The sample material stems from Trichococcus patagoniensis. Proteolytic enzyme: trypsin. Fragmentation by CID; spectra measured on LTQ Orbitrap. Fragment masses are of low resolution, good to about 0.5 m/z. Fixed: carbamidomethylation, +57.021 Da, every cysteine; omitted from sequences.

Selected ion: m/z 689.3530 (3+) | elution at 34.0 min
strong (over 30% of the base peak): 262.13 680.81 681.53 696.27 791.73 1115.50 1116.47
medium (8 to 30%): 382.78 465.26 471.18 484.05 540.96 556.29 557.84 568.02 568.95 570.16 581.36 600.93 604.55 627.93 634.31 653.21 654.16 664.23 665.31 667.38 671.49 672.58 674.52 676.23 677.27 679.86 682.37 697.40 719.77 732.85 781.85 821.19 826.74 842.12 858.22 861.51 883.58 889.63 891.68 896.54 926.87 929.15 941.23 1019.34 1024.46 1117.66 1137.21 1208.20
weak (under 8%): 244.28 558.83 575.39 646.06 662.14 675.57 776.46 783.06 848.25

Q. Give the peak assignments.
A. y7+ = 858.22, y8+ = 929.15, y8++ = 465.26, y12++ = 671.49, y13++ = 719.77, y15++ = 791.73, y16++ = 842.12, y17++ = 891.68, y18++ = 941.23, b5+ = 484.05, b6+ = 540.96, b12+ = 1137.21, b12++ = 568.95, b13++ = 604.55, b17++ = 821.19, y12-H2O++ = 662.14, y11++ or b7+ = 627.93, b14-H2O++ or y6-H2O+ = 677.27

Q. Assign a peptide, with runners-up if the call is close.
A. ALVVTGSPSDPIAYNGVDYK
Confidence: 0.99

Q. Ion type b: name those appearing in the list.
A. b5, b6, b12, b13 and b17.

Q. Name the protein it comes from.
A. Malate dehydrogenase (Oxaloacetate-decarboxylating) (C8U37_1296, A0A2T5I980), residues 426 to 445.

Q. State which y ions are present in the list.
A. y7, y8, y12, y13, y15, y16, y17 and y18.

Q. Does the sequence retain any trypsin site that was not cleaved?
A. The peptide contains none.